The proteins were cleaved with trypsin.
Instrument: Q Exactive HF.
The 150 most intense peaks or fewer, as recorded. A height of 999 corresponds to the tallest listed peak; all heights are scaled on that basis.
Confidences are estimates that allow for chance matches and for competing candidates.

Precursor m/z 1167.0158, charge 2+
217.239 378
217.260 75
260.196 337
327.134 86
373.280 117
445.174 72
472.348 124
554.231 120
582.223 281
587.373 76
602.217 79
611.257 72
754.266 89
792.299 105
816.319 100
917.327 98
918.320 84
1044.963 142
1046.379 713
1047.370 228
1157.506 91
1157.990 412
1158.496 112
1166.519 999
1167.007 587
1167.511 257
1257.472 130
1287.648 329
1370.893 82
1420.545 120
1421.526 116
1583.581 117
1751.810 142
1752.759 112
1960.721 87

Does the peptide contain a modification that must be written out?
The answer is no.

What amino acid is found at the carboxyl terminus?
Lysine, symbol K.

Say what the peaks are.
260.196 y2, 327.134 int(YY), 373.280 y3, 472.348 y4, 554.231 a6, 582.223 b6, 587.373 y5, 754.266 b8, 792.299 b14(2+), 816.319 int(PNYYYD), 917.327 b9, 1046.379 b10, 1257.472 b12, 1287.648 y10, 1420.545 b13, 1583.581 b14, 1751.810 y14

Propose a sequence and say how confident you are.
- GGSNEHGDYEPNYYYDVLLK, 0.99

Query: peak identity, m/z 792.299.
m/z 792.299 = b14(2+); the first 14 residues (GGSNEHGDYEPNYY), charge 2+.

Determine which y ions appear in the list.
y2, y3, y4, y5, y10 and y14.

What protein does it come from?
Phospho-2-dehydro-3-deoxyheptonate aldolase (aroG, Q8DSF2), residues 225 to 244.